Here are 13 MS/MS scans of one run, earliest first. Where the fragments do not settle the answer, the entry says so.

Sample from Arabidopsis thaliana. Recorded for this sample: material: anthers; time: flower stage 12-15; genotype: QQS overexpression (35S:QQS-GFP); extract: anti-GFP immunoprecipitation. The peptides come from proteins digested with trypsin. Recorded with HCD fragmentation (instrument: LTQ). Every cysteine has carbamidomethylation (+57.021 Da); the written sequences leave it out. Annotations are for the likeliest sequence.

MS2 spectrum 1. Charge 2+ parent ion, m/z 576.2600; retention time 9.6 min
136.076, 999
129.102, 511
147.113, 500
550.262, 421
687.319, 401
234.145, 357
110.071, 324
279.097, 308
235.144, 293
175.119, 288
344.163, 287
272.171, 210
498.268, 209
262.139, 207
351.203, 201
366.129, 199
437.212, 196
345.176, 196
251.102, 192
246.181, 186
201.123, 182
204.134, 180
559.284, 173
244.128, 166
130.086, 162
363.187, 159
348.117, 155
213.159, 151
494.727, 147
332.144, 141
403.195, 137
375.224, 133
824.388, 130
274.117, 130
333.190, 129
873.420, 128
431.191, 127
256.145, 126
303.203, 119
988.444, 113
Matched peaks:
y1	147.11
y4	550.26
y5	687.32
y5++	344.16
y7	873.42
y7++	437.21
y8	988.44
y8++	494.73
b2	279.10
b3	366.13
y1-H2O	129.10
y1-NH3	130.09
b3-H2O	348.12
a2	251.10
Imm-H	110.07
Imm-Y	136.08
Match: YDSVHGQW[Dioxidation]K
Confidence: 0.50
Not ruled out: none

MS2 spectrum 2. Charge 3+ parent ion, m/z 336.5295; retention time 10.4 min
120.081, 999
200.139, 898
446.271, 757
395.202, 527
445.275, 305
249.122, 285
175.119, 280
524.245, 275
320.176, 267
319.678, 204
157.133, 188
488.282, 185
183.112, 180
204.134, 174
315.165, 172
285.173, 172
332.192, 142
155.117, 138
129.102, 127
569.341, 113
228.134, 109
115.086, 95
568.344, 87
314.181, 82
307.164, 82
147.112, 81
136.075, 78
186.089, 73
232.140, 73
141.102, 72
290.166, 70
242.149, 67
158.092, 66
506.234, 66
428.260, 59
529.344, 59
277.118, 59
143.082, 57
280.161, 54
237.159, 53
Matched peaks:
y1	175.12
b2	186.09
b6	568.34
a2	158.09
Match: GQIVGIHQR
Confidence: 0.20
Not ruled out: LATQFGTLR with an M+1 precursor (0.10)

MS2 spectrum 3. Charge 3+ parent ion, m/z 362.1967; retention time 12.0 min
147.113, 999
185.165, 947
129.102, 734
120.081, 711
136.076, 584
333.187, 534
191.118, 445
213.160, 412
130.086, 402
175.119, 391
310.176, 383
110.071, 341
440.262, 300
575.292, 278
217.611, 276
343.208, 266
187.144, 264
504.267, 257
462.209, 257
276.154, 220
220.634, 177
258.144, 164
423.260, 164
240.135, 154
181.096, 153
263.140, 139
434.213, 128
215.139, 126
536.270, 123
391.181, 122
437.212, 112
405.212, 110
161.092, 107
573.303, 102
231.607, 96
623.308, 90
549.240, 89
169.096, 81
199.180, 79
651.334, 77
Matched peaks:
y3	423.26
b2	215.14
b4	462.21
b5	575.29
a2	187.14
Imm-Y	136.08
Match: TLSCLSKLY
Confidence: 0.45
Not ruled out: none

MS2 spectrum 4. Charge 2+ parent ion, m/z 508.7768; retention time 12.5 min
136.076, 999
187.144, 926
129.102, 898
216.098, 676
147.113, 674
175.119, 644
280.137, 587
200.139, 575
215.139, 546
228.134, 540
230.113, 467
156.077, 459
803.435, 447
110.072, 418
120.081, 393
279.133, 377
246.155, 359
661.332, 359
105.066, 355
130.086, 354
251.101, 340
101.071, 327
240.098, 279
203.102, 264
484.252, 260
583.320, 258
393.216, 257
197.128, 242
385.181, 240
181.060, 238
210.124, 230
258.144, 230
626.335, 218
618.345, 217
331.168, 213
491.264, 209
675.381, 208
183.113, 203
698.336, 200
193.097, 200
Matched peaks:
y1	175.12
y2	246.16
b2	216.10
Imm-Q	101.07
Match: SQALSNGIAR
Confidence: 0.25
Not ruled out: SGAANSIVAAR (0.05)

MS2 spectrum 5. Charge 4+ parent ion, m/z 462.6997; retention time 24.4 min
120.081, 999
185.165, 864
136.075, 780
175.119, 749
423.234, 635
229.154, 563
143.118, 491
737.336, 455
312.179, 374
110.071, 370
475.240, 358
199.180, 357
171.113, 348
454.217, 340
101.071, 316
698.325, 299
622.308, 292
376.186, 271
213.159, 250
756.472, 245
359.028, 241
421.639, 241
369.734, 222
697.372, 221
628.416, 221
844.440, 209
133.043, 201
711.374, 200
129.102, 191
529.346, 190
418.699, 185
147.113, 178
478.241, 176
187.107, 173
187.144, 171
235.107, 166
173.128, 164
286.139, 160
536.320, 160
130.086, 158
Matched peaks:
y1	175.12
y2	312.18
y3	475.24
y4	622.31
y5	737.34
y6++	418.70
y7++	454.22
b7++	421.64
a1	133.04
int VA-CO	143.12
int VA	171.11
int ADV	286.14
Imm-H	110.07
Imm-F	120.08
Imm-Y	136.08
Match: CEN[Deamidated]HNADVAVDFYHR
Confidence: 0.50
Not ruled out: CENHN[Deamidated]ADVAVDFYHR (0.45)

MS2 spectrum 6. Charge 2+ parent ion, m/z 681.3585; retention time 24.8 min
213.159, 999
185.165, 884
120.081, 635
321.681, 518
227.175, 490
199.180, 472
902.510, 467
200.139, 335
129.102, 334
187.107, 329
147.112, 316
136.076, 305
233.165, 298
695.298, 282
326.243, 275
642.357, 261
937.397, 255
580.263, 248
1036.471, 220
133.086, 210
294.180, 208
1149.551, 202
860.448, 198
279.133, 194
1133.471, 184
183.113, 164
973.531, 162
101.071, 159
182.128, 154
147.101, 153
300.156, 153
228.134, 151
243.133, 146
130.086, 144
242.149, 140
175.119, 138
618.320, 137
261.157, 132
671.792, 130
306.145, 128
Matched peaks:
y1	147.11
y2	294.18
y7	695.30
y9	937.40
y10	1036.47
y11	1149.55
b2	213.16
b3	326.24
y1-H2O	129.10
y1-NH3	130.09
a2	185.17
int II-CO	199.18
int II	227.18
Imm-Q	101.07
Imm-F	120.08
Match: VIIVNQN[Deamidated]GGGDFK
Confidence: 0.98
Not ruled out: none

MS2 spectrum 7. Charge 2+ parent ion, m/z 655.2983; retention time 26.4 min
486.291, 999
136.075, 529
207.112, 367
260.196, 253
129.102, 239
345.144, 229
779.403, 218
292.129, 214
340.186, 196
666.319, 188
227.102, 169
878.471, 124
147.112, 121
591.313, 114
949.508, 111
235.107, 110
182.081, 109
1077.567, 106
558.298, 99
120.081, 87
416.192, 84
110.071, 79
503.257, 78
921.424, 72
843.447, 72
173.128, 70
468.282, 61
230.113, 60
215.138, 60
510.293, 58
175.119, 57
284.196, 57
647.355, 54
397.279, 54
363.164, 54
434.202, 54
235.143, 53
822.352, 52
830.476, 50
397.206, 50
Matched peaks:
y1	147.11
y1-H2O	129.10
y7-NH3	822.35
Imm-Y	136.08
Match: PMEIYVDDEAK
Confidence: 0.40
Not ruled out: KEMEELQSCR (0.20)

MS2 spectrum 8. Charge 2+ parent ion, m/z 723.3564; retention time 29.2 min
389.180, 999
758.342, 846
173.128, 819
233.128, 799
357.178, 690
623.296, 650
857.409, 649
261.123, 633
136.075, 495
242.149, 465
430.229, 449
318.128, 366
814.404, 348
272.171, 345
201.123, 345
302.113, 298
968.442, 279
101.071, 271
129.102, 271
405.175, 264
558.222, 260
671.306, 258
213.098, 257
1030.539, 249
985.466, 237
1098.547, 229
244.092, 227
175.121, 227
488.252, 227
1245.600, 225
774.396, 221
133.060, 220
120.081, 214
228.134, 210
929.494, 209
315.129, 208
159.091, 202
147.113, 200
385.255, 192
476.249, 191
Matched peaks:
y1	175.12
y2	272.17
y3	385.26
y7	814.40
y10	1098.55
y11++	623.30
b2	201.12
b4	405.18
a2	173.13
int EAN	315.13
Match: SLM[Oxidation]GNLDEANLPR
Confidence: 0.99
Not ruled out: none

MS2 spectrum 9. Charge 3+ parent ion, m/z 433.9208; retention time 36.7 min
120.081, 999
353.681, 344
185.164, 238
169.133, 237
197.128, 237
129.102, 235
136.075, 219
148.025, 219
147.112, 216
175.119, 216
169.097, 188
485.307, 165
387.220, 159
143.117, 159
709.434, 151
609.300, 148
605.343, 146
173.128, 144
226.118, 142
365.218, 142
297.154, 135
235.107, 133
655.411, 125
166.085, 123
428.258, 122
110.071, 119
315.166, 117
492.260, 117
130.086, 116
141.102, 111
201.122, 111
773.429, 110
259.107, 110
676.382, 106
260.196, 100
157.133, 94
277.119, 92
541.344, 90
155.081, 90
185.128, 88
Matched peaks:
y1	175.12
y4	492.26
y5	605.34
y6	676.38
y7	773.43
y7++	387.22
b2	185.13
y4-CH4SO	428.26
y5-CH4SO	541.34
y7-CH4SO	709.43
a2	157.13
Match: IAATAVPALVM[Oxidation]AR
Confidence: 0.99
Not ruled out: none

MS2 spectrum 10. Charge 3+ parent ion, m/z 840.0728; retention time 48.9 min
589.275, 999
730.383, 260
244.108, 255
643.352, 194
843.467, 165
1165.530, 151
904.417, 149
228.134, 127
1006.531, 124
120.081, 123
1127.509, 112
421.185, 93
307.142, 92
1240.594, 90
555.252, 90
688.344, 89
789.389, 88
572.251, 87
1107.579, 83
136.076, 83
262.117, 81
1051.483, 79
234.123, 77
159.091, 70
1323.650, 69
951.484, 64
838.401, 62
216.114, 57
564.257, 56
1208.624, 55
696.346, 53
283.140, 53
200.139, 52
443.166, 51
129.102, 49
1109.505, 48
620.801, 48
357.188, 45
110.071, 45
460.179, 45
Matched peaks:
y2	307.14
y3	421.19
y5	589.28
y6	688.34
y7	789.39
y8	904.42
y9	1051.48
y10	1165.53
b6	696.35
b10	1127.51
b10++	564.26
b11	1240.59
b11++	620.80
y1-H2O	129.10
y5-NH3	572.25
y15-H2O++	838.40
b10-H2O	1109.51
b10-H2O++	555.25
a2	262.12
int NI-CO	200.14
int NI	228.13
int PAN	283.14
int PANC	443.17
Imm-H	110.07
Imm-F	120.08
Imm-W	159.09
Match: SW[Oxidation]HLGVETSNIINFDTVPANCK
Confidence: 0.65
Not ruled out: none

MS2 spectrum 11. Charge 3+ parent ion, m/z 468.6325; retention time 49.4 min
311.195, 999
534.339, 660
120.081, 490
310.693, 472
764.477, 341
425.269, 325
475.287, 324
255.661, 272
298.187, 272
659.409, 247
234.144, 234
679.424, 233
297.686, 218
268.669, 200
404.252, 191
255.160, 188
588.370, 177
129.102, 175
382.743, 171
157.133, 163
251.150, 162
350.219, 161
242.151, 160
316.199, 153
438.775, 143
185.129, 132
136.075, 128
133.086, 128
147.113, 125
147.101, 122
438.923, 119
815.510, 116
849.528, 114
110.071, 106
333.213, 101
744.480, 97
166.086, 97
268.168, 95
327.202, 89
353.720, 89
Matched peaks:
y1	147.11
y2	234.14
y3	333.21
y4	404.25
y5	475.29
y6	588.37
y7	659.41
b2	251.15
b3	350.22
b5	534.34
b6++	316.20
b7	744.48
b8	815.51
y1-H2O	129.10
int AAV	242.15
int ALAA	327.20
Imm-H	110.07
Match: LHVIAPLALAAVSK with an M+1 precursor
Confidence: 0.99
Not ruled out: none

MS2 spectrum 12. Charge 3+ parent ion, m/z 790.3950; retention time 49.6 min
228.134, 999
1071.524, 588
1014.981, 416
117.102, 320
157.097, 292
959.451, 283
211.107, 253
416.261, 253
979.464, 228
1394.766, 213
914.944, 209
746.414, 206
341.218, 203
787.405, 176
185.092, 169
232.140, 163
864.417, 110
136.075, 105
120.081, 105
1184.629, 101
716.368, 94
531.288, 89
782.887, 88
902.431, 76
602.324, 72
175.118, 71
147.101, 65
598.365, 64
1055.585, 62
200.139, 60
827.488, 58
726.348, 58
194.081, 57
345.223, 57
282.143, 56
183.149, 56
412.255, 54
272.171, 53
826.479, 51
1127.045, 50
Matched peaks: none made
Match: no reliable match

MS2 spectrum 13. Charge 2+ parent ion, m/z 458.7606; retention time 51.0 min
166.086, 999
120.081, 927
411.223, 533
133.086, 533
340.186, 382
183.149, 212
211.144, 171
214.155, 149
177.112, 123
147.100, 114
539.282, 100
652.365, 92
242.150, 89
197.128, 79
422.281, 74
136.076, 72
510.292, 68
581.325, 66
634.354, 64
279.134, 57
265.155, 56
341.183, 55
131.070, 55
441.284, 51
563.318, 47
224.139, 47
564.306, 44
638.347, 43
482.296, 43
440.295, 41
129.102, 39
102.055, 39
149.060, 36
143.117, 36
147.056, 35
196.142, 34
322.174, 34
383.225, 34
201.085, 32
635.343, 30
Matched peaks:
y1	166.09
y2	265.16
b2	242.15
b5	581.33
b6	652.37
b2-H2O	224.14
b3-NH3	322.17
b5-H2O	563.32
b5-NH3	564.31
b6-H2O	634.35
b6-NH3	635.34
a2	214.16
int IP-CO	183.15
int EA	201.09
int IP	211.14
int PIE	340.19
int PIEA	411.22
int PIEAV	510.29
Imm-E	102.06
Imm-F	120.08
Match: QIPIEAVF
Confidence: 0.98
Not ruled out: none